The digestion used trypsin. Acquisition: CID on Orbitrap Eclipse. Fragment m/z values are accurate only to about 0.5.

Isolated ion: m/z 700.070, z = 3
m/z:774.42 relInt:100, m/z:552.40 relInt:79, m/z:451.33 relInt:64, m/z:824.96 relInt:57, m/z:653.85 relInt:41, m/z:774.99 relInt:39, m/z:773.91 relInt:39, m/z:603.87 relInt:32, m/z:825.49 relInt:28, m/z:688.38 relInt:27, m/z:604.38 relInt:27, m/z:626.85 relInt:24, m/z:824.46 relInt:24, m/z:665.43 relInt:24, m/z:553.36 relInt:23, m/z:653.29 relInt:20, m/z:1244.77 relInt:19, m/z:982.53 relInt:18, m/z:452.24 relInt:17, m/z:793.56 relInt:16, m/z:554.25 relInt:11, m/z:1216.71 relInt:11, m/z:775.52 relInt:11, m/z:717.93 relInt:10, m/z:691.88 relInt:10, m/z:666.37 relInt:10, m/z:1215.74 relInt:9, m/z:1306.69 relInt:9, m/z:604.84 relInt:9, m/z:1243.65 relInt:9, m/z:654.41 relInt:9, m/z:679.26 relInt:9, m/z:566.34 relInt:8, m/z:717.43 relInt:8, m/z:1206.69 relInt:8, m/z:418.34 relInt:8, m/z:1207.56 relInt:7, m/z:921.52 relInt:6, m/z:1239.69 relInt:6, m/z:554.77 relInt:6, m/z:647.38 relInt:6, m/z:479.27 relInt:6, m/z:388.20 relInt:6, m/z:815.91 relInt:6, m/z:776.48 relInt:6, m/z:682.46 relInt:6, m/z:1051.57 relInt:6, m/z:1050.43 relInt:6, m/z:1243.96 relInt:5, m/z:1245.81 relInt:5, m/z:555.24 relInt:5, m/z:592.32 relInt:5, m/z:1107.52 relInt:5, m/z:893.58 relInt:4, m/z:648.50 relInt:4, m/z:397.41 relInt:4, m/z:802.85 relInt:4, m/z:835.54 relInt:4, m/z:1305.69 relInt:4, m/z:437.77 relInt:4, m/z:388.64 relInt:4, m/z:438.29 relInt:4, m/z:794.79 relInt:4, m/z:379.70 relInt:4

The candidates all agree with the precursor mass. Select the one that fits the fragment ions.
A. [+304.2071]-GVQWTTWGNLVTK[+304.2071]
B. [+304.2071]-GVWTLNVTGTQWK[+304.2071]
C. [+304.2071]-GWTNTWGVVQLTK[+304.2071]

[+304.2071]-GWTNTWGVVQLTK[+304.2071], listed as C. How many b and y ions match? 3 for A, 2 for B and 10 for C.

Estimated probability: 99%
Interpreted peaks: b11²⁺ = 774.42, y2 = 552.40, y1 = 451.33, b9²⁺ = 653.85, b8²⁺ = 603.87, b12²⁺ = 824.46, y3 = 665.43, y2+i = 553.36, y1+i = 452.24, y4 = 793.56, y8-H2O = 1216.71, y3+i = 666.37, b8 = 1206.69, b8+i = 1207.56, y3-H2O = 647.38, b6 = 1050.43, b7 = 1107.52, y4²⁺ = 397.41, b9 = 1305.69